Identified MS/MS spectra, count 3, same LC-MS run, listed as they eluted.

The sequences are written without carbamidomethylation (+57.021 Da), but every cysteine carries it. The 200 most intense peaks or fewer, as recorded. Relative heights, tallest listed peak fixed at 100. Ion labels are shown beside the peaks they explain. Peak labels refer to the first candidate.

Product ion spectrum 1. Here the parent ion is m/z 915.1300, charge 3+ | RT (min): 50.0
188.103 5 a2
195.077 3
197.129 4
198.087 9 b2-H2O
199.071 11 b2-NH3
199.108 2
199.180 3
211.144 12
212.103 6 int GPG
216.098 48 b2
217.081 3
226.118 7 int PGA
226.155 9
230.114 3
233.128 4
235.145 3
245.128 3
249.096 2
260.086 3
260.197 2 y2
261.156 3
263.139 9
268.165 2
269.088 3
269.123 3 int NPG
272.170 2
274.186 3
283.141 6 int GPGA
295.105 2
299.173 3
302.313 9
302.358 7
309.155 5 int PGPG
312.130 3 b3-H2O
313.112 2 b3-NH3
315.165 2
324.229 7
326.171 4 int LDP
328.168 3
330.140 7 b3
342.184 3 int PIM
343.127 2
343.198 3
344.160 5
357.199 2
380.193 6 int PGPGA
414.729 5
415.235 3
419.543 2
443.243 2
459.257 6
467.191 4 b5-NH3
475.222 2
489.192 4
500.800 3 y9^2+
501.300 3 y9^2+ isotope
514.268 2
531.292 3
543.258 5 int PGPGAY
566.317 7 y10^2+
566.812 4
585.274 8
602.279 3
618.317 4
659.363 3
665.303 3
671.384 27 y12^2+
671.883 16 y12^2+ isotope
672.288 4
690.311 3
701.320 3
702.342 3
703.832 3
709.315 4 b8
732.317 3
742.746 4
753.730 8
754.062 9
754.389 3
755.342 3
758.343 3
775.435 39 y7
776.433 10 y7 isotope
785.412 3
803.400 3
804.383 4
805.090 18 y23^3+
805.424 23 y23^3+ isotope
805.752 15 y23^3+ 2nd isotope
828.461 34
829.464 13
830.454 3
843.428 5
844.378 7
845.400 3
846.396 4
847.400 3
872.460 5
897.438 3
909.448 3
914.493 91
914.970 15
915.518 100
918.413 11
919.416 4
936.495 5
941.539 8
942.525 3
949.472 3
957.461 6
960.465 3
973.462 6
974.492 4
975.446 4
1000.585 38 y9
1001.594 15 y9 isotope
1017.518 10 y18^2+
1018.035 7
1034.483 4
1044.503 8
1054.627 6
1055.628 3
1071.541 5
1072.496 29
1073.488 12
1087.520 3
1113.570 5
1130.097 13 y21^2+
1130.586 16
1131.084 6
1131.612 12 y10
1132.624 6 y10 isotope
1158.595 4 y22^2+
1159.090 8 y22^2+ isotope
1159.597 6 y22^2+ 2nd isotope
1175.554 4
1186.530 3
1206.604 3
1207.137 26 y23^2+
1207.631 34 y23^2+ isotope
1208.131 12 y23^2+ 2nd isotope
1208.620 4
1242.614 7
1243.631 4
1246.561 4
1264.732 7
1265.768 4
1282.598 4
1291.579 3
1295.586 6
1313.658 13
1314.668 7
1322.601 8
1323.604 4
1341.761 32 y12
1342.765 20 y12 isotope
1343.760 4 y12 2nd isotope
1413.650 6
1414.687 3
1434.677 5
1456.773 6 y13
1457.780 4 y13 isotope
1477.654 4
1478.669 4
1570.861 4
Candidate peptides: {"NTNPGPGAYETALDPIMPKPPSFSLK selected as M+1": 0.90}
Elemental formula: C124H192N30O38S
Cleavages seen: 11 of 25

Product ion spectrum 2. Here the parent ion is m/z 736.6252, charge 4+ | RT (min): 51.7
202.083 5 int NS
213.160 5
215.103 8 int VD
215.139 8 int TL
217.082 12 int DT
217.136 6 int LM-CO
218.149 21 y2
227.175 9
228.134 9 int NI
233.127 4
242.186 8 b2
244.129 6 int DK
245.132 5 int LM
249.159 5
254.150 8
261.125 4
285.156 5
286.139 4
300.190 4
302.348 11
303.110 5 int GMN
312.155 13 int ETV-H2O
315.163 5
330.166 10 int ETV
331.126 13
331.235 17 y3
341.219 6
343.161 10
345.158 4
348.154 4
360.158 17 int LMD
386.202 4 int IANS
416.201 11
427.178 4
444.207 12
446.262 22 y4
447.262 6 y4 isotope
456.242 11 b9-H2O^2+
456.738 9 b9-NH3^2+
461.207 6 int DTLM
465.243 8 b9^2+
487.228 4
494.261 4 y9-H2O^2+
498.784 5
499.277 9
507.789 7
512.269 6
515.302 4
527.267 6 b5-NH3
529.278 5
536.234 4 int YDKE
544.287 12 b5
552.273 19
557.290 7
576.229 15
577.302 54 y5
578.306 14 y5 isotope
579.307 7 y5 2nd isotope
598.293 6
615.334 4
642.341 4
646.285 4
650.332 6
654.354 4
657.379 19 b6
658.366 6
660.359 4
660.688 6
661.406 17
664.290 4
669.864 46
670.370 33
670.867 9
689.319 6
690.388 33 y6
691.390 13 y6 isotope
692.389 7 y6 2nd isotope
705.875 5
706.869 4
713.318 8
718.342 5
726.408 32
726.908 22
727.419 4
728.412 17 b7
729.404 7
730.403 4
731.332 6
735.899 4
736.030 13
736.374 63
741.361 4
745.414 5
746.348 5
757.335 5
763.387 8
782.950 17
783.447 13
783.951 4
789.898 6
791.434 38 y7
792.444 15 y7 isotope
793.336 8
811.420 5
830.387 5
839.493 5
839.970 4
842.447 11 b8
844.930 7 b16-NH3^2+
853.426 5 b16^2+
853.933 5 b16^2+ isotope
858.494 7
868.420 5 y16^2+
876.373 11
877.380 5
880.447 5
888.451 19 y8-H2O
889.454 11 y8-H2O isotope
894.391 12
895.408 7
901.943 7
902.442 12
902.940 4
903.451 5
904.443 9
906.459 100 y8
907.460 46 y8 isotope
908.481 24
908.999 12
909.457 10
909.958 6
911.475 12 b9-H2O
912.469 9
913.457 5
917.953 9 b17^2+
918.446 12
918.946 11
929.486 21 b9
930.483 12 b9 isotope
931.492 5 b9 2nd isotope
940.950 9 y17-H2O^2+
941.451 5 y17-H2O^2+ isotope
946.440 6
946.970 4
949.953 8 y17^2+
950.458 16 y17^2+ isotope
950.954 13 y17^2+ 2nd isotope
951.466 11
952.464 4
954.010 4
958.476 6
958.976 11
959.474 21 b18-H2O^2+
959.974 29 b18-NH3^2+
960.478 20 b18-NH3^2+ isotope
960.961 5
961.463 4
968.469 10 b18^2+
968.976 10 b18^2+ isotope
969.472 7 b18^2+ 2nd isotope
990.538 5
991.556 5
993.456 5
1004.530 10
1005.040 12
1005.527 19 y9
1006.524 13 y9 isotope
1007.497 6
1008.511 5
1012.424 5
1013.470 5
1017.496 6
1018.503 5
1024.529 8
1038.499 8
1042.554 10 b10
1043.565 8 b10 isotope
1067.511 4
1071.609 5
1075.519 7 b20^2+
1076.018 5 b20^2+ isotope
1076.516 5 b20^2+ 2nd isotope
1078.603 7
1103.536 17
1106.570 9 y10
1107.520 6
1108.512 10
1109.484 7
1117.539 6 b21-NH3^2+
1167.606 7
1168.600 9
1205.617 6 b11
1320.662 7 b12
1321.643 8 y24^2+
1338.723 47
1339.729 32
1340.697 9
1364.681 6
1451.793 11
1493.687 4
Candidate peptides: {"LKGMNIANSLYDKEGAETVDTLMDIAK selected as M+3": 0.99}
Elemental formula: C126H210N32O44S2
Cleavages seen: 20 of 26

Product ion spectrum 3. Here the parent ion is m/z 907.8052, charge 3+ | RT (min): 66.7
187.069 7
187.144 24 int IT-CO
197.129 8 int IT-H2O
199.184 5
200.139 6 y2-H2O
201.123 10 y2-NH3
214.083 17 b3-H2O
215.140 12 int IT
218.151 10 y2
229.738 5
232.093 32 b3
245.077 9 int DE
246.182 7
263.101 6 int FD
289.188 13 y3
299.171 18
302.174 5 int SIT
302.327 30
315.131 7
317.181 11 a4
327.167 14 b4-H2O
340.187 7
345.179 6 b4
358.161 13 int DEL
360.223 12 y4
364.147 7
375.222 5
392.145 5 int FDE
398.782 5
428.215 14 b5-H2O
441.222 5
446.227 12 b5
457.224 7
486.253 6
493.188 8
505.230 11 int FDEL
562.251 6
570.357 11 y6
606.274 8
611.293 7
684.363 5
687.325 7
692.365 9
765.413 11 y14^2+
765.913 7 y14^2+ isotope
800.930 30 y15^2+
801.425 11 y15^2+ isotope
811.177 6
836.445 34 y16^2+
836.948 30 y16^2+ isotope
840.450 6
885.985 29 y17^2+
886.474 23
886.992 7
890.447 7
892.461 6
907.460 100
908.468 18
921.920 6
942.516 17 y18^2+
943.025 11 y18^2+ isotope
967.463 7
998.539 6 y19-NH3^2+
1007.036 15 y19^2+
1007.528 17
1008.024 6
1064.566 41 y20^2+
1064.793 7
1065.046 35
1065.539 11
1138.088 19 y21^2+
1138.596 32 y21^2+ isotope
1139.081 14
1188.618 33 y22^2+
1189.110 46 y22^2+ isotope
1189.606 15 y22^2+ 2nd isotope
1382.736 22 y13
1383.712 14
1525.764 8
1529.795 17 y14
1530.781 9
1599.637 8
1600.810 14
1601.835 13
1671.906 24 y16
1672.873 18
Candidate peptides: {"SGSITFDELVAAFSTSSFRFPIAAAK selected as M+1": 0.99}
Elemental formula: C125H190N30O38
Cleavages seen: 15 of 25
Protein: Calcium-binding protein/ programmed cell death (QR46_2544, A0A132NTR6)

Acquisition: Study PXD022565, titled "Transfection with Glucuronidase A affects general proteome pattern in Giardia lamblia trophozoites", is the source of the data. Sample from Giardia duodenalis assemblage B. Trophozoite pellets lysed in 8 M urea, reduced, alkylated, acetone precipitated, trypsin digested; 500 ng injected in triplicate on EASY-nLC 1000 C18 60 min gradient, Q Exactive HF, top-15 data-dependent acquisition. Sample details: strain: WBC6; material: trophozoites; genotype: wild type (untransfected); medium: modified TYI-S-33. Proteolysis: trypsin. Run on Q Exactive HF, fragmented with HCD.